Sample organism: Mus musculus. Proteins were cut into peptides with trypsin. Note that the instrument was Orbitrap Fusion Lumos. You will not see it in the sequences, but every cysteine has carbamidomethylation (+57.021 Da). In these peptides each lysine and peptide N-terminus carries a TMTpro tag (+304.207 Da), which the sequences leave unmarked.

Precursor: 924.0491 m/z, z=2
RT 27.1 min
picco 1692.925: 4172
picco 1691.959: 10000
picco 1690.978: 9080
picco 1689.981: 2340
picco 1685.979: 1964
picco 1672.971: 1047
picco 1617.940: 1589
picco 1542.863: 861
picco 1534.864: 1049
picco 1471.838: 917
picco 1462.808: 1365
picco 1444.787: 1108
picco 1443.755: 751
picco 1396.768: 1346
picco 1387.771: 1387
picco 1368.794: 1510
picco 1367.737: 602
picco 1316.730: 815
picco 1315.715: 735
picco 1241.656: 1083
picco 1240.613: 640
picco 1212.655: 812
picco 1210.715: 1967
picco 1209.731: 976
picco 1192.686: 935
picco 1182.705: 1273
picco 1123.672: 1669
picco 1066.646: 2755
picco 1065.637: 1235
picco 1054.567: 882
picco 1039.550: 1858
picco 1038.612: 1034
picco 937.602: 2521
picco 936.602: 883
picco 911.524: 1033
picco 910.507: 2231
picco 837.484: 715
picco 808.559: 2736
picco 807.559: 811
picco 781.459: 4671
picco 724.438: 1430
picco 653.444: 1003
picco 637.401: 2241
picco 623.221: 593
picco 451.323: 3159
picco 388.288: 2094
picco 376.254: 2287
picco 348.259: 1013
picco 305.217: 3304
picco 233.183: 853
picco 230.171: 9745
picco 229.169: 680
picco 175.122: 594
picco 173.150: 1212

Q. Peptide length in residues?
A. Residue count: 8.

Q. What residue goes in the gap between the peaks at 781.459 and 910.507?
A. Measured gap 129.048 versus residue mass 129.043: a match to glutamate (E).

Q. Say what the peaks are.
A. 451.323 = y1; 637.401 = y2; 724.438 = y3; 781.459 = y4; 910.507 = y5; 1039.550 = y6; 1471.838 = y7; 376.254 = b1; 808.559 = b2; 937.602 = b3; 1066.646 = b4; 1123.672 = b5; 1210.715 = b6; 1396.768 = b7; 1192.686 = b6-H2O; 348.259 = a1; 1182.705 = a6; 1368.794 = a7; 305.217 = cleaved tag

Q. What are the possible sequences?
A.
- AKEEGSWK	confident

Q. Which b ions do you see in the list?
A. b1, b2, b3, b4, b5, b6 and b7.

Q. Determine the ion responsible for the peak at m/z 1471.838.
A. The ion at m/z 1471.838 is y7, corresponding to the last 7 residues (KEEGSWK), charge 1+.